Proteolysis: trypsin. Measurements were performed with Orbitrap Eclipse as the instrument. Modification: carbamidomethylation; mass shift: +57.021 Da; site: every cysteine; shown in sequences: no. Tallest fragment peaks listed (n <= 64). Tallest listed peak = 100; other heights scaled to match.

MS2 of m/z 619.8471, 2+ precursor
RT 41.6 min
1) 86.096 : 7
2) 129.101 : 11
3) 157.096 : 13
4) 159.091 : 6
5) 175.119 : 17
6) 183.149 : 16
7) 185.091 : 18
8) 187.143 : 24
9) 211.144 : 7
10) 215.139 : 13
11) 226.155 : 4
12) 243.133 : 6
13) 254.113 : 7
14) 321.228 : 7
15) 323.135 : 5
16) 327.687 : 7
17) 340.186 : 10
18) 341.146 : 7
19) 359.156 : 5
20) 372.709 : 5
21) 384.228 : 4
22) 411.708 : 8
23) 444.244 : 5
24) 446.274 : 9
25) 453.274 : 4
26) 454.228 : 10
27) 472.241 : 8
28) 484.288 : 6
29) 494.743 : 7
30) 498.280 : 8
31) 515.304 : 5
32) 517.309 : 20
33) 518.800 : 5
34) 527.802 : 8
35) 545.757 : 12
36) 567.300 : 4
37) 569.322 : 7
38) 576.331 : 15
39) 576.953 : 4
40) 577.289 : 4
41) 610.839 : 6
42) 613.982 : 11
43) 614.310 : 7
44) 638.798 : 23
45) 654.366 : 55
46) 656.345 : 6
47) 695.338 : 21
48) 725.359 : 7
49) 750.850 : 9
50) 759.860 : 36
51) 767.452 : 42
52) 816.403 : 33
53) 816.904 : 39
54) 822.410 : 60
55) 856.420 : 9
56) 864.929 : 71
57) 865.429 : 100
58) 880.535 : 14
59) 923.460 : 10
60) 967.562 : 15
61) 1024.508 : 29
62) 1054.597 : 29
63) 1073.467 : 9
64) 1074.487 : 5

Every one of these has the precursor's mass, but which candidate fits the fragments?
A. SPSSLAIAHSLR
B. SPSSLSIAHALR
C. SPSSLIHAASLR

Answer: C
Count of matched b and y ions: 12 for A, 12 for B and 16 for C.

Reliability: 99%
Peak assignments:
86.096 immonium L/I
157.096 a2
175.119 y1
185.091 b2
254.113 b3-H2O
327.687 y6^2+
341.146 b4-H2O
359.156 b4
384.228 y7^2+
444.244 a5
446.274 y4
454.228 b5-H2O
472.241 b5
484.288 y9^2+
517.309 y5
518.800 y10-H2O^2+
527.802 y10^2+
576.331 y11^2+
610.839 prec-H2O^2+
654.366 y6
767.452 y7
880.535 y8
967.562 y9
1054.597 y10